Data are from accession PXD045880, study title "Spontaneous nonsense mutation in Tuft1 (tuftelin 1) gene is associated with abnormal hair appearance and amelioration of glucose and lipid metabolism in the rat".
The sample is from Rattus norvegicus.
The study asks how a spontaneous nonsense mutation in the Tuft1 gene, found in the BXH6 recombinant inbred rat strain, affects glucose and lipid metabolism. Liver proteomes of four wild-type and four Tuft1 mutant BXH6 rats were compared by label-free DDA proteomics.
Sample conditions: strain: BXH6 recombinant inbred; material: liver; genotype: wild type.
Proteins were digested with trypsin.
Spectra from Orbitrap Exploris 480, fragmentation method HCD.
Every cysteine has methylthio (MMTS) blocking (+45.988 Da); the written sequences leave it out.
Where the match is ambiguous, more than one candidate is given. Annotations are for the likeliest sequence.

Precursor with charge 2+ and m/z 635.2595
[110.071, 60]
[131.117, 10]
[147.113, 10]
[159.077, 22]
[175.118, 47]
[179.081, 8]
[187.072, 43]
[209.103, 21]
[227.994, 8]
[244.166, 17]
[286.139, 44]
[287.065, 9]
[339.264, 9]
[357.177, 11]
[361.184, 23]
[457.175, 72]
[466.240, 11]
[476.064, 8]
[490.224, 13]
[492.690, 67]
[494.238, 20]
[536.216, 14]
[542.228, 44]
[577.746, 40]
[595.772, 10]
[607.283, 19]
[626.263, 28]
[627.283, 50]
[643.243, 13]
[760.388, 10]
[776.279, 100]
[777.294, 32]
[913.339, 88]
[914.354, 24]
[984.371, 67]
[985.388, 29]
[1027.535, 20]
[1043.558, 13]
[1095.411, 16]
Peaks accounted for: H immonium (110.071); a(2) (159.077); y(1) (175.118); b(2) (187.072); internal AH (209.103); b(3) (286.139); internal HC (287.065); b(4) (357.177); y(3) (361.184); y(7)++ (457.175); a(5) (466.240); y(4) (490.224); y(8)++ (492.690); b(5) (494.238); y(9)++ (542.228); y(10)++ (577.746); parent-H2O++ (626.263); y(5) (627.283); b(6) (643.243); y(6) (776.279); y(7) (913.339); y(8) (984.371); b(10) (1095.411)
Sequence: DAVAHCHEADR
How sure: 0.99
Error: +1.4 ppm
Matched intensity: 79%
Neutral mass: 1268.504 Da
Order taken from the database: A9-D10